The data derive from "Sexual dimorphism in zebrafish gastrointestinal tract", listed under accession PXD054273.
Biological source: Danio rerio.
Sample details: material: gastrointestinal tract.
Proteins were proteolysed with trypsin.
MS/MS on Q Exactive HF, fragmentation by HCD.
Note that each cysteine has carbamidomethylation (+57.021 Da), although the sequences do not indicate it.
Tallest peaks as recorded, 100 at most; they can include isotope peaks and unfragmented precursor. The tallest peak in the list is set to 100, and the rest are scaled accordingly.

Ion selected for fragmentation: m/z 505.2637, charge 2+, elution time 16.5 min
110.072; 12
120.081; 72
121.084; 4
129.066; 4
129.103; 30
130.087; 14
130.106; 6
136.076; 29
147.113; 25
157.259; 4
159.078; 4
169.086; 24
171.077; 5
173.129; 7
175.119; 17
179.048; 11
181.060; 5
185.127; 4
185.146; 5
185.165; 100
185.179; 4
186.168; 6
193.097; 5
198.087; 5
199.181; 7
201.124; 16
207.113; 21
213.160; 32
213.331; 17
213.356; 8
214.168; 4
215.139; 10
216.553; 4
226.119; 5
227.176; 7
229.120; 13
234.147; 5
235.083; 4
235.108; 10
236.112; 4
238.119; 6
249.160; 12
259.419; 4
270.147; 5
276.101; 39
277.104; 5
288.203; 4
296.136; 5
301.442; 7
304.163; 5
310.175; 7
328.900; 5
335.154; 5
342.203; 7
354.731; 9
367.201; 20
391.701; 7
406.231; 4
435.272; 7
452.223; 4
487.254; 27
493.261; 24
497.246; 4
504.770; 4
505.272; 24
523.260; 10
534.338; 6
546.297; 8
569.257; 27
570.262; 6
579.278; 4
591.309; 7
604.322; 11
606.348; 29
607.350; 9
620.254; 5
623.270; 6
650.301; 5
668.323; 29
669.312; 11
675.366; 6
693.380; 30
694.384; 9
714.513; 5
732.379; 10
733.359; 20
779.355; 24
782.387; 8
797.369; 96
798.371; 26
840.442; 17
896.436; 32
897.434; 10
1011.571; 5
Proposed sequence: IVEVSDGYK, high, 99%
Formula: C45H72N10O16 | Theoretical neutral mass: 1008.5128 Da | Cleavages seen: 7 of 8 | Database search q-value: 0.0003 | Order not shown by the fragments: S5-D6
Fragment matches:
y_1-H2O+ 129.103
y_1-NH3+ 130.087
y_1-H2O+ 13C 130.106
immonium Y 136.076
y_1+ 147.113
a_2+ 185.165
a_2+ 13C 186.168
b_2+ 213.160
y_2+ 310.175
b_3+ 342.203
y_3+ 367.201
y_5+ 569.257
y_5+ 13C 570.262
y_6+ 668.323
y_7-H2O+ 779.355
y_7+ 797.369
y_7+ 13C 798.371
y_8+ 896.436
y_8+ 13C 897.434